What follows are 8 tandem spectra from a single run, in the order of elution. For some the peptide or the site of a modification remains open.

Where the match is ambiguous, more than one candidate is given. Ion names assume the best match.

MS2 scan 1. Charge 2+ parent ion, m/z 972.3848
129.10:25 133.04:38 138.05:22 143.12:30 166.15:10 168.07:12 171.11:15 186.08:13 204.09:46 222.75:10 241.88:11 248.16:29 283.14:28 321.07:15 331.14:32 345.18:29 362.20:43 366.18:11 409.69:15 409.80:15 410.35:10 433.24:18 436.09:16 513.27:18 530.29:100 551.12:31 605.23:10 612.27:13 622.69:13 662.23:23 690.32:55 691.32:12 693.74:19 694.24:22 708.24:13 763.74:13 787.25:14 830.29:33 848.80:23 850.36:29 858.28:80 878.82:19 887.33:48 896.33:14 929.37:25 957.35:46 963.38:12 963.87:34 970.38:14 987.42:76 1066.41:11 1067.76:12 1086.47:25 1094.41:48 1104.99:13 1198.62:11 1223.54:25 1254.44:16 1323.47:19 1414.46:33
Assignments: no ion series assigned
Best candidate: unassigned

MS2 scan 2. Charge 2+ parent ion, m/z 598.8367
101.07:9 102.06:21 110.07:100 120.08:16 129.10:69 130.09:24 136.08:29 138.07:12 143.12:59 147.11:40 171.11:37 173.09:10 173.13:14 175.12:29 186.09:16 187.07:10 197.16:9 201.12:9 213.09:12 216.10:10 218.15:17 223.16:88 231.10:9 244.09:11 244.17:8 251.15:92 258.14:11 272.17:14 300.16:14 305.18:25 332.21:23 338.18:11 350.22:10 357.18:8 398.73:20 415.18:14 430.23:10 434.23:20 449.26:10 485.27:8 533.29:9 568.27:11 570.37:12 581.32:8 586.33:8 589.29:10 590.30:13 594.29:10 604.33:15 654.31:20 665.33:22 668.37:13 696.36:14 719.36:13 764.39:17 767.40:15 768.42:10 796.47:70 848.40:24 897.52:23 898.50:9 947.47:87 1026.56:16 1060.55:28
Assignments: 102.06 is imm(E), 129.10 is y1-H2O+, 130.09 is y1-NH3+, 143.12 is a2+, 147.11 is y1+, 171.11 is b2+, 258.14 is y2-H2O+, 300.16 is b3+, 398.73 is y7++, 430.23 is y4+, 449.26 is y8++, 586.33 is y5+, 796.47 is y7+, 897.52 is y8+, 1026.56 is y9+
Best candidate: GLETPIRPGEK (prob. 0.85); alternatively anything else (prob. 0.15)
Precursor mass error: +2.3 ppm
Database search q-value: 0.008
Order taken from the database: G1-L2, P5-I6, P8-E10

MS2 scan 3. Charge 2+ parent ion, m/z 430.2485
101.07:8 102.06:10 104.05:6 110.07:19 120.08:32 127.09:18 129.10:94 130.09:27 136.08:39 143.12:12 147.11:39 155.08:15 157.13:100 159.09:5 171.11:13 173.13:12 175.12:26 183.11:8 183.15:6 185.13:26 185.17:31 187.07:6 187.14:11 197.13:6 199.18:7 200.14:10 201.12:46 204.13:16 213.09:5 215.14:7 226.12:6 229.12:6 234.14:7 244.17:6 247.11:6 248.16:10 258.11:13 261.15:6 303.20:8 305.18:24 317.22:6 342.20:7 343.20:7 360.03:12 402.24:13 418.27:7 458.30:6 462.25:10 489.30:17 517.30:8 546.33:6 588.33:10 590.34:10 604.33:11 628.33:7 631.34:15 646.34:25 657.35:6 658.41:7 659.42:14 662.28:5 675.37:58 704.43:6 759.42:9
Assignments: 102.06 is a1+, 129.10 is y1-H2O+, 130.09 is y1-NH3+, 147.11 is y1+, 201.12 is y4-NH3++, 258.11 is b3+, 317.22 is y3+, 418.27 is y4+, 489.30 is y5+, 659.42 is y7+
Best candidate: [+42.0106]-SAGLATGIK (prob. 0.90)
Precursor mass error: +1.6 ppm
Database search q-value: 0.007
Order taken from the database: S1-A2, G7-I8

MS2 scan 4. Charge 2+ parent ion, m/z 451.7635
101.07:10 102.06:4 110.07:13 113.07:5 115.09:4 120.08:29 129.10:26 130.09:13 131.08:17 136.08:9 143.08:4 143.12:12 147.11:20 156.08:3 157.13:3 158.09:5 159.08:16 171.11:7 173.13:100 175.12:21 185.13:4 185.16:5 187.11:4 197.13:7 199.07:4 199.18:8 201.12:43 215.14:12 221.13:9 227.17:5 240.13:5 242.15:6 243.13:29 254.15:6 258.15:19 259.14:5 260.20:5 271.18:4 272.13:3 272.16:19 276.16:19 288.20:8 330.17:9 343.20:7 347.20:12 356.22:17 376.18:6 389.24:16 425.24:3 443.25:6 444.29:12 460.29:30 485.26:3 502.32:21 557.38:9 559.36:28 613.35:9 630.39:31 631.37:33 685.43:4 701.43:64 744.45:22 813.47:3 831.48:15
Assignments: 102.06 is imm(E), 129.10 is y1-H2O+, 130.09 is y1-NH3+, 131.08 is a2+, 147.11 is y1+, 159.08 is b2+, 254.15 is b3-H2O+, 258.15 is y2-H2O+, 272.16 is b3+, 276.16 is y2+, 356.22 is int LEL, 389.24 is y3+, 443.25 is precursor-NH3++, 485.26 is int ELIE, 502.32 is y4+, 613.35 is y5-H2O+, 631.37 is y5+, 744.45 is y6+, 813.47 is y7-H2O+, 831.48 is y7+
Best candidate: ASLELIEK (prob. 0.98)
Precursor mass error: +0.4 ppm
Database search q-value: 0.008
Order taken from the database: none

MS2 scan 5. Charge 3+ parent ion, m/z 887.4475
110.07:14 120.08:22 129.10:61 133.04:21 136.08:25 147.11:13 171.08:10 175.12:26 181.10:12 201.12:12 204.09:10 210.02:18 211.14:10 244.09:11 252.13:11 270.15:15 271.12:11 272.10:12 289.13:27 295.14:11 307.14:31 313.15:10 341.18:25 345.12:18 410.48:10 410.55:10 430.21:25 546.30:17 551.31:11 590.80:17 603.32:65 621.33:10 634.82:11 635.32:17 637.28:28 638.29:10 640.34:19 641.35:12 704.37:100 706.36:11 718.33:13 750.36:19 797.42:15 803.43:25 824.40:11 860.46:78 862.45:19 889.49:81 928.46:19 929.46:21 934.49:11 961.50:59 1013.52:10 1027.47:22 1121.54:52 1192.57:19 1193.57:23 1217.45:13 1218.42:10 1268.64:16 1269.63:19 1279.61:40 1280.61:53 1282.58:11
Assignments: no ion series assigned
Best candidate: unidentified

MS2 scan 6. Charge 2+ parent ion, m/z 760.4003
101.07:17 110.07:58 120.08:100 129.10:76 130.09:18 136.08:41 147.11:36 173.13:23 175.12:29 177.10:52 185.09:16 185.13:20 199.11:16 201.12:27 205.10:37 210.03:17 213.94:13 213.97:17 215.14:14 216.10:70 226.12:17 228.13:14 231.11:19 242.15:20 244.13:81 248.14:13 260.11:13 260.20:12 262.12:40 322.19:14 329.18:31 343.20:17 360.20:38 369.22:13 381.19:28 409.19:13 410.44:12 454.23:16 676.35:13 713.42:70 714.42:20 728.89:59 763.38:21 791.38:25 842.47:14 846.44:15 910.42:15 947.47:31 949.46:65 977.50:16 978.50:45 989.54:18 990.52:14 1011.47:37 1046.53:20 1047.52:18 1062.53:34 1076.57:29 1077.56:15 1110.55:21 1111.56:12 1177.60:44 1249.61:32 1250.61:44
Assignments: 101.07 is imm(Q), 120.08 is imm(F), 129.10 is y1-H2O+, 130.09 is y1-NH3+, 147.11 is y1+, 226.12 is b3-H2O+, 244.13 is b3+, 260.20 is y2+, 343.20 is b4+, 454.23 is int EPQV, 713.42 is y6+, 842.47 is y7+, 989.54 is y8+, 1076.57 is y9+, 1177.60 is y10+
Best candidate: SGVVTSFEPQVELK (prob. 0.98)
Precursor mass error: -4.6 ppm
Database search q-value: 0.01
Order taken from the database: S1-V3, P9-E12

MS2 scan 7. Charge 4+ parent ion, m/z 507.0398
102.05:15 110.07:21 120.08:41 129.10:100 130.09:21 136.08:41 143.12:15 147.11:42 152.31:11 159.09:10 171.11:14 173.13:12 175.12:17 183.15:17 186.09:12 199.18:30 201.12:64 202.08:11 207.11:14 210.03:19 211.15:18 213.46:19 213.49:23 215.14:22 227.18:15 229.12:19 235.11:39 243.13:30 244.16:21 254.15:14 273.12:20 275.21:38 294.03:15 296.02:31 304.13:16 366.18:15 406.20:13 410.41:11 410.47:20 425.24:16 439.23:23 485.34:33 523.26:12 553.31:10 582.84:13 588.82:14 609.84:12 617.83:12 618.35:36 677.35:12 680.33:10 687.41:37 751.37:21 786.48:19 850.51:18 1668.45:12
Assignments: 102.05 is imm(E), 110.07 is imm(H), 129.10 is y1-H2O+, 130.09 is y1-NH3+, 136.08 is imm(Y), 147.11 is y1+, 215.14 is a2+, 243.13 is b2+, 273.12 is int ANS, 275.21 is y2+, 366.18 is int LHD, 406.20 is b3+, 485.34 is y4+, 582.84 is y10++, 609.84 is y11-NH3++, 618.35 is y11++, 677.35 is b6+, 850.51 is y7+
Best candidate: LEYASLLANSLHDIPLKK (prob. 0.99)
Precursor mass error: -0.3 ppm
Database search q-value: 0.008
Order taken from the database: L1-E2, A4-L6, N9-L11, H12-I14, P15-L16

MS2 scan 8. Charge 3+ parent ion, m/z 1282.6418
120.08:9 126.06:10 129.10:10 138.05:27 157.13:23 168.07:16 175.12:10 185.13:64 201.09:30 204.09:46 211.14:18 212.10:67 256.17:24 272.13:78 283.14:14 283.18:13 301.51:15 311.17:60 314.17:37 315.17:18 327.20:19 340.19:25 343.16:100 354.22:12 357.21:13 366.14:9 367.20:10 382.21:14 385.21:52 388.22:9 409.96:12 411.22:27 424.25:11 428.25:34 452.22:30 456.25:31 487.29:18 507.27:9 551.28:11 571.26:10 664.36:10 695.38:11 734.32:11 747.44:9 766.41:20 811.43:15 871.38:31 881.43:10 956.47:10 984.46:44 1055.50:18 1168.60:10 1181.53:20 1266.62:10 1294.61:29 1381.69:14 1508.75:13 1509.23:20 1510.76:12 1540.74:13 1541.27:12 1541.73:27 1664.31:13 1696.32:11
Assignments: 120.08 is imm(F), 129.10 is y1-H2O+, 157.13 is a2+, 185.13 is b2+, 272.13 is int AEA, 283.14 is int APN, 311.17 is int PNV, 314.17 is b3+, 327.20 is int VNI, 343.16 is int EVN, 357.21 is a4+, 367.20 is b4-H2O+, 382.21 is int APNV, 385.21 is b4+, 428.25 is a5+, 452.22 is y4+, 456.25 is b5+, 487.29 is y5-CH4SO+, 551.28 is y5+, 664.36 is y6+, 734.32 is int PFYYY, 766.41 is b8+, 811.43 is y7+, 871.38 is int PFYYYH, 1055.50 is y9+, 1168.60 is y10+, 1381.69 is y12+, 1508.75 is y26-CH4SO++, 1509.23 is b27-H2O++, 1510.76 is y13+, 1540.74 is y26++
Best candidate: IAEAAPNVPFYYYHIPTMTGVEVNIEDFLVM[+15.9949]ASK (prob. 0.90)
Precursor mass error: +7.9 ppm
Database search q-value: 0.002
Order taken from the database: I1-A2, P6-V8, P9-V21, V23-N24, E26-D27, M31-K34

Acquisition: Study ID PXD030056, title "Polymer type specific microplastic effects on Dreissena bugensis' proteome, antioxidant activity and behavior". Organism of origin: Dreissena rostriformis bugensis. Protease: trypsin. Spectrometer: Q Exactive HF-X.